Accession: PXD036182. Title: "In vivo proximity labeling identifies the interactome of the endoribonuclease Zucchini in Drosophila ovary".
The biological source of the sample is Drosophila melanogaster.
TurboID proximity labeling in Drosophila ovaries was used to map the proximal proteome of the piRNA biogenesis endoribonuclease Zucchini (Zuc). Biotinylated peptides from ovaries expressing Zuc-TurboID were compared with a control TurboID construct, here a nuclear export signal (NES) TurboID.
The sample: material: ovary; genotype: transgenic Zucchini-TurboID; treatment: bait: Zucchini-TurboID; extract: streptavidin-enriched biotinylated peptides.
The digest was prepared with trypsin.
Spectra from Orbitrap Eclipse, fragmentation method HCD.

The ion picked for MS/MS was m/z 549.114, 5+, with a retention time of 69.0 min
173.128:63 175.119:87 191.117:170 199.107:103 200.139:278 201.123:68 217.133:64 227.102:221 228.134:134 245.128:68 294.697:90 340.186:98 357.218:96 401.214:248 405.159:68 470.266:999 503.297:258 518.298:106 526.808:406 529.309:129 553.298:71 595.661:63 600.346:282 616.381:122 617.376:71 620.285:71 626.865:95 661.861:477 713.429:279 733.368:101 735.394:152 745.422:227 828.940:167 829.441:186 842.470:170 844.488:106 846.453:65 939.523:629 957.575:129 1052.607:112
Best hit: (cam)-GIKFLEVIKPFC(cam)SILPEIAKPER
Probability: 70%
Also possible: something else [30%]
Measured neutral mass: 2740.534 Da
Peak assignments:
- int SI-CO, 173.128
- y1, 175.119
- int PE-CO, 199.107
- a2, 200.139
- int SI, 201.123
- int PF-CO, 217.133
- int PE, 227.102
- b2, 228.134
- int PF, 245.128
- int LPE, 340.186
- y6(2+), 357.218
- y3, 401.214
- int PFC(cam), 405.159
- y8(2+), 470.266
- b4, 503.297
- y9-NH3(2+), 518.298
- y9(2+), 526.808
- y4, 529.309
- y15(3+), 595.661
- y5, 600.346
- b5, 616.381
- y11(2+), 626.865
- y6, 713.429
- b6, 745.422
- y14(2+), 828.940
- y14(2+) M+1, 829.441
- y7, 842.470
- b7, 844.488
- y8, 939.523
- b8, 957.575
- y9, 1052.607